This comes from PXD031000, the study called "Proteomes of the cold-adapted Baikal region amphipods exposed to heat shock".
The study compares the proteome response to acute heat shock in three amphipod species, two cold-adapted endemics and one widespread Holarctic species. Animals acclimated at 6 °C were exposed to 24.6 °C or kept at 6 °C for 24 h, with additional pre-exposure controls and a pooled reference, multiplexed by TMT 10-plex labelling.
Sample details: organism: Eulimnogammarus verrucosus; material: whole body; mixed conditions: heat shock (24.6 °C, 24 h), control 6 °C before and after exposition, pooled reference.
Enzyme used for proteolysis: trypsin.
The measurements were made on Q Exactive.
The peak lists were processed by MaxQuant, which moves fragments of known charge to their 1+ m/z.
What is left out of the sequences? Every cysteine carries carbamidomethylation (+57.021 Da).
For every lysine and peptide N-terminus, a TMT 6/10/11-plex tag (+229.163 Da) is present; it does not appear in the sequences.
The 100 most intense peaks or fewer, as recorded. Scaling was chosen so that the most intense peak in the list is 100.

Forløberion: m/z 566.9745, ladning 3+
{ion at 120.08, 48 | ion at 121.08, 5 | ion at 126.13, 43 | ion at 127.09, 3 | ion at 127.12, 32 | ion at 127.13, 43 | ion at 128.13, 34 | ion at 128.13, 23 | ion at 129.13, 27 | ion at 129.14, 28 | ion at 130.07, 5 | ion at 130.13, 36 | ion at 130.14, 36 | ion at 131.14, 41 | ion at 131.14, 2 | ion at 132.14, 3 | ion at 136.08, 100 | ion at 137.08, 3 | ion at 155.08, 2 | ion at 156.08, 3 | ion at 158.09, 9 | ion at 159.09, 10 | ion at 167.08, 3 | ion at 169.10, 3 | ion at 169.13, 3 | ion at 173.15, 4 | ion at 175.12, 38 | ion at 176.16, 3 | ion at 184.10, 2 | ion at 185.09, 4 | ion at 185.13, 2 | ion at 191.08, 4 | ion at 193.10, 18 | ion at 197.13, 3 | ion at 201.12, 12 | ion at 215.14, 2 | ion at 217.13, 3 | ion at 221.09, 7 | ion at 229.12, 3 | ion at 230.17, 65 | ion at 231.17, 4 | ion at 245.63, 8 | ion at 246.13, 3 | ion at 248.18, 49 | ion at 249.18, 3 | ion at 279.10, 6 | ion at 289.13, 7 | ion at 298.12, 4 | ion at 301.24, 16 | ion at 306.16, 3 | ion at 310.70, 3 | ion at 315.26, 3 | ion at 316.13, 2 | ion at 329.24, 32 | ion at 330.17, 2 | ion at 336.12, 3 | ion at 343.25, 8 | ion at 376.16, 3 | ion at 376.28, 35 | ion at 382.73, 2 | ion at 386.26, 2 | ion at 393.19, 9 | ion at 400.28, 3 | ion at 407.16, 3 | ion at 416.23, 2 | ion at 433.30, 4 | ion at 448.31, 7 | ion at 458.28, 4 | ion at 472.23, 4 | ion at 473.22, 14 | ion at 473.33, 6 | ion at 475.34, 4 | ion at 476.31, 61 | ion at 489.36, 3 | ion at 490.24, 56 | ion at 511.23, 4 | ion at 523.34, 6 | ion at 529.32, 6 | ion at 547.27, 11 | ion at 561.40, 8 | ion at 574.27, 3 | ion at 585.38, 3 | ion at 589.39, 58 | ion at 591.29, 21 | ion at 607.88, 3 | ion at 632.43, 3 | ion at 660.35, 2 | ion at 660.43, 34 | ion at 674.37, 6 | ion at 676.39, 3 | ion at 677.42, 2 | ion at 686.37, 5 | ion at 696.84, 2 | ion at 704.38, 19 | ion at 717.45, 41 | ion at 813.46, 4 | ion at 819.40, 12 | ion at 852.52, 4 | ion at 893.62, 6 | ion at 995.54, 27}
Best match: VFLAGYDLTPSMR
ID confidence: 0.99
Molecular formula: C75[13C]4H124N17[15N]O21S
Calculated monoisotopic mass: 1697.9014 Da
Precursor error: +0.2 ppm
Explained intensity: 83%
Bond coverage: 12 of 12
Stretches of unproven order: none
Ion assignments:
175.12	y1
306.16	y2
393.19	y3
490.24	y4
245.63	y4++
591.29	y5
704.38	y6
819.40	y7
329.24	b1
476.31	b2
589.39	b3
660.43	b4
717.45	b5
995.54	b7
158.09	y1-NH3
289.13	y2-NH3
376.16	y3-NH3
472.23	y4-H2O
473.22	y4-NH3
574.27	y5-NH3
686.37	y6-H2O
301.24	a1
448.31	a2
561.40	a3
632.43	a4
167.08	internal PS-H2O
185.09	internal PS
185.13	internal LA
193.10	internal GY-CO
197.13	internal LT-H2O
201.12	internal DL-CO
215.14	internal LT
221.09	internal GY
229.12	internal DL
279.10	internal YD
298.12	internal PSM-H2O
316.13	internal PSM
330.17	internal DLT
336.12	internal GYD
407.16	internal AGYD
120.08	immonium F
136.08	immonium Y
230.17	intact tag
126.13	reporter
127.12	reporter
127.13	reporter
128.13	reporter
128.13	reporter
129.13	reporter
129.14	reporter
130.13	reporter
130.14	reporter
131.14	reporter
131.14	reporter
121.08	immonium F isotope
132.14	reporter isotope
137.08	immonium Y isotope
231.17	intact tag isotope
246.13	y4++ isotope